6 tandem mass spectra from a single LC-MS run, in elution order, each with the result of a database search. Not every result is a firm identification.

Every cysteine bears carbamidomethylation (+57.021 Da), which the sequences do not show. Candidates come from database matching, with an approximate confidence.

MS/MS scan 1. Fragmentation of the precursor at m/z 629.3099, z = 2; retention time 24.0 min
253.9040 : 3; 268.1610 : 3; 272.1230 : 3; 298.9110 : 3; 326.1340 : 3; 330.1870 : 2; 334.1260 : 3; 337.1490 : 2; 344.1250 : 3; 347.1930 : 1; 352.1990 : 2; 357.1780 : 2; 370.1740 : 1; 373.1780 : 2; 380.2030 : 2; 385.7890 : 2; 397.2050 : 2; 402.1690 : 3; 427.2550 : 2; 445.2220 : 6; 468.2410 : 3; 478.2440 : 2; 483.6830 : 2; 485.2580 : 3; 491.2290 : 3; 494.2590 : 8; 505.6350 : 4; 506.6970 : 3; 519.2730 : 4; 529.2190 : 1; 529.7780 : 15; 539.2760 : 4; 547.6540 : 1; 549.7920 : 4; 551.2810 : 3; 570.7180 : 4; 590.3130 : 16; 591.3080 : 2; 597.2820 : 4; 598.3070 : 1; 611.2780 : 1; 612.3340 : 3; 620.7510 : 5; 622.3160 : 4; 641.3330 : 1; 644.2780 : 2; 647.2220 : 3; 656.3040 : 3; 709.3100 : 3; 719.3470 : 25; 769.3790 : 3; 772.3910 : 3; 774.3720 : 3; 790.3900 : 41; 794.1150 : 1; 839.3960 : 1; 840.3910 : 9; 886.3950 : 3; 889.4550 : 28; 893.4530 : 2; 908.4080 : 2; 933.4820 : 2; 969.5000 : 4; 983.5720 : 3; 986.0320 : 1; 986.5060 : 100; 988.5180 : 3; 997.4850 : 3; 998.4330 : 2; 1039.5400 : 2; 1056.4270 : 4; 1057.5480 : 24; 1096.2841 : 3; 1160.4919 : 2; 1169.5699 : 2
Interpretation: unidentified

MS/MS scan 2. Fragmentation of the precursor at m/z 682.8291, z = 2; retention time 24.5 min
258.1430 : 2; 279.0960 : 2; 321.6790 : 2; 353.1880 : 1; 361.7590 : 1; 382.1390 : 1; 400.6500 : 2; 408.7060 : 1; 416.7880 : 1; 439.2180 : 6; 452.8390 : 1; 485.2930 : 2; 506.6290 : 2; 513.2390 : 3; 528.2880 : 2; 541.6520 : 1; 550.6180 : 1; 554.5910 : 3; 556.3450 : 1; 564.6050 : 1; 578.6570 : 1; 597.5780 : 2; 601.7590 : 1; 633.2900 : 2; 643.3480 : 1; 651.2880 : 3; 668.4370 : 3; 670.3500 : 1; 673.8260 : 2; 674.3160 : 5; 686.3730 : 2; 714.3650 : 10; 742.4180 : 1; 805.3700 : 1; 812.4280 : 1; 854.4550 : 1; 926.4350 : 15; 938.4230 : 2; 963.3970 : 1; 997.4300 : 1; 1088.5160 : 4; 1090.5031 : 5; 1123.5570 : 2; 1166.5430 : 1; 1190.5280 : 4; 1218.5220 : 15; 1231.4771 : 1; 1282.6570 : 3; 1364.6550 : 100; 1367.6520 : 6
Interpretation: RVNGTWPDYEK
Assignment confidence: fair, 65%
Annotation:
y3 +YEK 439.2180
y5 +PD 651.2880
y7 +TW 938.4230
b5 528.2880
b6 +W 714.3650
b8 +PD 926.4350
y2-H2O 258.1430
y5-H2O 633.2900
b3-NH3 353.1880
a6 686.3730
parent-H2O 2+ 673.8260
parent-NH3 2+ 674.3160
parent 1364.6550

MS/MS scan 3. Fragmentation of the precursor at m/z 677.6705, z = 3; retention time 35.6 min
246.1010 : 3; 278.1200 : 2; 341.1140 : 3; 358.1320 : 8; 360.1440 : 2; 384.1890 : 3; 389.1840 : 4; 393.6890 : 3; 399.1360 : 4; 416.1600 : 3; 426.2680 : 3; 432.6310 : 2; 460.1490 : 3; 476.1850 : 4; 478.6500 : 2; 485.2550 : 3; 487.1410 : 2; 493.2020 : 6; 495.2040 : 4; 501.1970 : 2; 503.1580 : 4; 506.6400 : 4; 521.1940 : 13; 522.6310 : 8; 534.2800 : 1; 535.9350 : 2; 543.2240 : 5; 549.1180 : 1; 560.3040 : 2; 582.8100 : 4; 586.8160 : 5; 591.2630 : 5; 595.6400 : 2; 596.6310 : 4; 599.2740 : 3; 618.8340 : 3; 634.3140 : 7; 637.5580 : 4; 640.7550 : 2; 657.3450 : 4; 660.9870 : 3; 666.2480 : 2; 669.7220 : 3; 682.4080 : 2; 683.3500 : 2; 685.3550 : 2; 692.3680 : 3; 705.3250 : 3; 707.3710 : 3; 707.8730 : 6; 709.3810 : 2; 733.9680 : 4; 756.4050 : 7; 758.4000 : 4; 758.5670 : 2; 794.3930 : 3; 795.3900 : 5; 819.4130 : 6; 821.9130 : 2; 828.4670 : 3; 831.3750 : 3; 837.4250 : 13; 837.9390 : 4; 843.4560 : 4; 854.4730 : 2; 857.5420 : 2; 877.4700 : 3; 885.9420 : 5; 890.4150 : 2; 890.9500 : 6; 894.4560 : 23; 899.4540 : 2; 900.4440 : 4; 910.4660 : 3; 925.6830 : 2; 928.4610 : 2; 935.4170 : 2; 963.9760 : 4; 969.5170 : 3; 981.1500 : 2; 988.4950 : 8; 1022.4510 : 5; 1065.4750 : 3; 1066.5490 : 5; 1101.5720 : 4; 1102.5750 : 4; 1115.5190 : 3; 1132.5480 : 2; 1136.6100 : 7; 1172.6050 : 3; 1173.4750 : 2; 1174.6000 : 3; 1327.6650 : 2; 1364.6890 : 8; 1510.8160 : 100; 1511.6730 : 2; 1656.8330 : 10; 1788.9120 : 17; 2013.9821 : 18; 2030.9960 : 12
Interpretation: unknown

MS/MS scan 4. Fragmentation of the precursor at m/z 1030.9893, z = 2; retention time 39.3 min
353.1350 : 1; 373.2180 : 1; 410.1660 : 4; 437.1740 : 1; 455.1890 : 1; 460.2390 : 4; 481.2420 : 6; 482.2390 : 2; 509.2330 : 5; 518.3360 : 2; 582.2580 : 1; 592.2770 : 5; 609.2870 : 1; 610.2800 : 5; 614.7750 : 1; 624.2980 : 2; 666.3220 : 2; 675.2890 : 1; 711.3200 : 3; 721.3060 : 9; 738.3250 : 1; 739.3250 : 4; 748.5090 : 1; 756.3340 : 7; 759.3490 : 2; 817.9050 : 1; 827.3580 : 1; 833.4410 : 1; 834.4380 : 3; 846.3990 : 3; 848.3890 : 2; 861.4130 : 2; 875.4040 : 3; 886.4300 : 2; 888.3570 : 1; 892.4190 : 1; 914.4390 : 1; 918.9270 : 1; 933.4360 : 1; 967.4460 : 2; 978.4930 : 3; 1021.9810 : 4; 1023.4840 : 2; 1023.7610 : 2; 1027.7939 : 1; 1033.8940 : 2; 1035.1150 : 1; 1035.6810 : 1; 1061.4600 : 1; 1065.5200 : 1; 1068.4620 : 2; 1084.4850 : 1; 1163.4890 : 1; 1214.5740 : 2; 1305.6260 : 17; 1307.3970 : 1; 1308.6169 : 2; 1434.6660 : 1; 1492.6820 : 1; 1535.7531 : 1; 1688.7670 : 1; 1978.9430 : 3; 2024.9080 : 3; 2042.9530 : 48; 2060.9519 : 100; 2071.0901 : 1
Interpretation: no peptide assigned

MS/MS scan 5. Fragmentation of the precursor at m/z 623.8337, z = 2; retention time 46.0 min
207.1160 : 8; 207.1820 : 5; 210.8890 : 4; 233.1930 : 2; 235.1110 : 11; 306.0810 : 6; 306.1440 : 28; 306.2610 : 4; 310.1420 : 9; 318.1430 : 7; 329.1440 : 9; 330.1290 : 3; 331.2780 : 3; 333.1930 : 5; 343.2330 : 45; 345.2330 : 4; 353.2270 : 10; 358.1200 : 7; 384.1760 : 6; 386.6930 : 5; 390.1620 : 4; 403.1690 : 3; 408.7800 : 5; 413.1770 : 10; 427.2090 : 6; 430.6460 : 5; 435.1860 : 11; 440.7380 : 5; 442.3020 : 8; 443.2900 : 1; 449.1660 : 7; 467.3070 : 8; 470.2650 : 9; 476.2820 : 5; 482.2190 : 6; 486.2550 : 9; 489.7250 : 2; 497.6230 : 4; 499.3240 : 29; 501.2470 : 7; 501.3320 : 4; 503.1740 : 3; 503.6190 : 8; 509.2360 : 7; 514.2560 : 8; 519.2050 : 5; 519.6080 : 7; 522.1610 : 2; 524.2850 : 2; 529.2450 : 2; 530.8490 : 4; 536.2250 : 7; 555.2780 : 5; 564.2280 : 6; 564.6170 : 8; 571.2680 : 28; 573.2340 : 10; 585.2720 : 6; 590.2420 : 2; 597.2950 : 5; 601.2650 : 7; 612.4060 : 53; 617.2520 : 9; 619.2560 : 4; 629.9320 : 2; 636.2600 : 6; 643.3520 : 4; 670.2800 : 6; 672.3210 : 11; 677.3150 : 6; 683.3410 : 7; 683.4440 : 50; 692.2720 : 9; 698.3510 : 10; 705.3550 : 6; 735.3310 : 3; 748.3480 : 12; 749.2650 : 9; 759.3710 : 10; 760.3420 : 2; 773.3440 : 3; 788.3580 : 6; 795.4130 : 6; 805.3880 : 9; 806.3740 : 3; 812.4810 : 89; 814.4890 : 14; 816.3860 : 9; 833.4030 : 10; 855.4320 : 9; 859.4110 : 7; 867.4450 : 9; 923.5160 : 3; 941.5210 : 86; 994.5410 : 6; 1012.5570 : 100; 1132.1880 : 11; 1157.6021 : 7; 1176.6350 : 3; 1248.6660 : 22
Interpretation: no confident match

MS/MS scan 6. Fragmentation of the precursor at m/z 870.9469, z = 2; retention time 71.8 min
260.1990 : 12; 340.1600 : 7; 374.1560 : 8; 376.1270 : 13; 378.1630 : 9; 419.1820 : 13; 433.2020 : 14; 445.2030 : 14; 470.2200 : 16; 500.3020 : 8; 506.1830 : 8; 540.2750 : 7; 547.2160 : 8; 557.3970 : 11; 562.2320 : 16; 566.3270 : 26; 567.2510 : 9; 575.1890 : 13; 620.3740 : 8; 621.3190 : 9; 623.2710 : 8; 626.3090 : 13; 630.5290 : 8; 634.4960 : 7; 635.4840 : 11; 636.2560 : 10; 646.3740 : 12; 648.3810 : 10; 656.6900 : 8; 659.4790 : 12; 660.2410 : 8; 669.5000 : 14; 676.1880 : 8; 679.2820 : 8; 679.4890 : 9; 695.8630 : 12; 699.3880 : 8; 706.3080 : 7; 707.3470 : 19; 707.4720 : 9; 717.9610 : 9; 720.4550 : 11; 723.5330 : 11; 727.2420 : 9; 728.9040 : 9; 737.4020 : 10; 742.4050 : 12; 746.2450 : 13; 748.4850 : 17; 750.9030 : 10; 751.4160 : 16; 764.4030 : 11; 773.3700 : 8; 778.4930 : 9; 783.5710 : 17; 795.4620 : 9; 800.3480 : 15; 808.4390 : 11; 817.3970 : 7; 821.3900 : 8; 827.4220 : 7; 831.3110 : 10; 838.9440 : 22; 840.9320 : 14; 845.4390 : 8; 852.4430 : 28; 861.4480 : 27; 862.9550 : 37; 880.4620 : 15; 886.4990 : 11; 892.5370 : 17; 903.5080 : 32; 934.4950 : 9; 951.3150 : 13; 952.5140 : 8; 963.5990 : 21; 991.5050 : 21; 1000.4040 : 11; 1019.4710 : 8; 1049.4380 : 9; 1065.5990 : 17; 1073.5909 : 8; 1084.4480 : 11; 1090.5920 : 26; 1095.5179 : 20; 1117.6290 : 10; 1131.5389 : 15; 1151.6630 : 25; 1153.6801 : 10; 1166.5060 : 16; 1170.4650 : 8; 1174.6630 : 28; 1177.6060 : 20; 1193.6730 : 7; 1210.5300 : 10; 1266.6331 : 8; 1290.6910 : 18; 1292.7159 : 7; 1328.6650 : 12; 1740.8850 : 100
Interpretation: M(ox)NNDVSTAATYALLLK
Assignment confidence: good, 85%
Annotation:
y2 +LK 260.1990
y5 +ALL 557.3970
y6 +Y 720.4550
y8 +AT 892.5370
y9 +A 963.5990
y11 +ST 1151.6630
b3 +M(ox)NN 376.1270
b6-NH3 660.2410
parent-CH4SO 2+ 838.9440
parent 1740.8850

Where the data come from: Proteolysis: trypsin. These spectra were measured on timsTOF Pro.